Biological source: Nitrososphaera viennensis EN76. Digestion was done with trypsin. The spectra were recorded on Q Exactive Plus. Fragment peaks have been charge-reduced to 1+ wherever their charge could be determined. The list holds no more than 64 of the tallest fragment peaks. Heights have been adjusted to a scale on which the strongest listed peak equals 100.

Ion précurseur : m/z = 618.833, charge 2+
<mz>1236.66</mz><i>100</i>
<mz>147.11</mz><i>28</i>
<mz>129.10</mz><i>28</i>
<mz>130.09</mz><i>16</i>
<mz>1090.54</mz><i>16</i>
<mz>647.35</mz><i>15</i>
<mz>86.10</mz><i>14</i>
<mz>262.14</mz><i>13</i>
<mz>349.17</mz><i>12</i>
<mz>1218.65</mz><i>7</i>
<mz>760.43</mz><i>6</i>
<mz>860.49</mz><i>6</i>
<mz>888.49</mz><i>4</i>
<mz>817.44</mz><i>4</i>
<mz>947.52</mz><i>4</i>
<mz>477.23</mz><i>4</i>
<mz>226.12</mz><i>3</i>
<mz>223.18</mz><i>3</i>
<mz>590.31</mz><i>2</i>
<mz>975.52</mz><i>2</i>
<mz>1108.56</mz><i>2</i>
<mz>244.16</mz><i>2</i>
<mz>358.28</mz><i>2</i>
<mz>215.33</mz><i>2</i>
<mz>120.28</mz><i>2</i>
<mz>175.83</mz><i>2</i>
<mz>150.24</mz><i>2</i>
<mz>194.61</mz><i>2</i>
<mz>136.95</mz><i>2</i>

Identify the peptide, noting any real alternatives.
#1 RFTIELGASDK (0.99)

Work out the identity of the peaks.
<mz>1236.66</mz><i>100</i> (precursor)
<mz>147.11</mz><i>28</i> (y1)
<mz>129.10</mz><i>28</i> (y1-H2O)
<mz>130.09</mz><i>16</i> (y1-NH3)
<mz>1090.54</mz><i>16</i> (b10)
<mz>647.35</mz><i>15</i> (b5)
<mz>86.10</mz><i>14</i> (Imm-L/I)
<mz>262.14</mz><i>13</i> (y2)
<mz>349.17</mz><i>12</i> (y3)
<mz>1218.65</mz><i>7</i> (?)
<mz>760.43</mz><i>6</i> (b6)
<mz>860.49</mz><i>6</i> (a8)
<mz>888.49</mz><i>4</i> (b8)
<mz>817.44</mz><i>4</i> (b7)
<mz>947.52</mz><i>4</i> (?)
<mz>477.23</mz><i>4</i> (y5)
<mz>226.12</mz><i>3</i> (?)
<mz>223.18</mz><i>3</i> (?)
<mz>590.31</mz><i>2</i> (y6)
<mz>975.52</mz><i>2</i> (b9)
<mz>1108.56</mz><i>2</i> (?)
<mz>244.16</mz><i>2</i> (?)
<mz>358.28</mz><i>2</i> (?)
<mz>215.33</mz><i>2</i> (?)
<mz>120.28</mz><i>2</i> (?)
<mz>175.83</mz><i>2</i> (?)
<mz>150.24</mz><i>2</i> (?)
<mz>194.61</mz><i>2</i> (?)
<mz>136.95</mz><i>2</i> (?)

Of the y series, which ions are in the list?
y1, y2, y3, y5 and y6.

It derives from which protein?
Putative transcriptional regulator, AsnC family (NVIE_016470, A0A060HH57), residues 65 to 75.

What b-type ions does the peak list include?
b5, b6, b7, b8, b9 and b10.